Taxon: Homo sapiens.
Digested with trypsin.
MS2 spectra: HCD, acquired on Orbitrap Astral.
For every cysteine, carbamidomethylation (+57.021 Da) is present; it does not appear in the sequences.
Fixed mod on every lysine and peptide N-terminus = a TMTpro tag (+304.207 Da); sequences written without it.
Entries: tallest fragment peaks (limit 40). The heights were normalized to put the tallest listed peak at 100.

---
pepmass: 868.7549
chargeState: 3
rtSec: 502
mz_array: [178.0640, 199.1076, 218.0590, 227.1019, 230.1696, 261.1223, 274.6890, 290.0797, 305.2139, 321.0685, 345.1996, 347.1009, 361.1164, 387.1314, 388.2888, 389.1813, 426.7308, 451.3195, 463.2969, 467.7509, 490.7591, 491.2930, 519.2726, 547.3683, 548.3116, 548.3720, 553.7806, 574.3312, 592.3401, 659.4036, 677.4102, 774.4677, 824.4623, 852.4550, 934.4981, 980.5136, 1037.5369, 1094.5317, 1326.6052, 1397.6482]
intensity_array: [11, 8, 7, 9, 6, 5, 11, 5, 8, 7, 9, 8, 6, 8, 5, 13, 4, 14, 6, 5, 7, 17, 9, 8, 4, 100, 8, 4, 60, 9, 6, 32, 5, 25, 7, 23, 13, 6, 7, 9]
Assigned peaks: internal TP (199.1076); internal GC (218.0590); internal PE (227.1019); internal PY (261.1223); y2++ (274.6890); internal CE (290.0797); whole tag (305.2139); internal CC (321.0685); internal GCE (347.1009); internal CEA (361.1164); internal CPE (387.1314); internal PYQ (389.1813); y1 (451.3195); a1 (463.2969); y5++ (467.7509); b1 (491.2930); y2 (548.3720); b2-H2O (574.3312); b2 (592.3401); y3-H2O (659.4036); y3 (677.4102); y4 (774.4677); a4 (824.4623); b4 (852.4550); y5 (934.4981); b5 (980.5136); b6 (1037.5369); y6 (1094.5317); b8 (1326.6052); b9 (1397.6482)
Rank 1: WTPYQGCEALCCPEPK (prob. 99%)
Elemental formula: C102[13C]14H176N24[15N]4O33S3; Mass error: -1.5 ppm; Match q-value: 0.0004; Taxon: Homo sapiens; Order not fixed by the main ion series: P3-Y4, C7-E8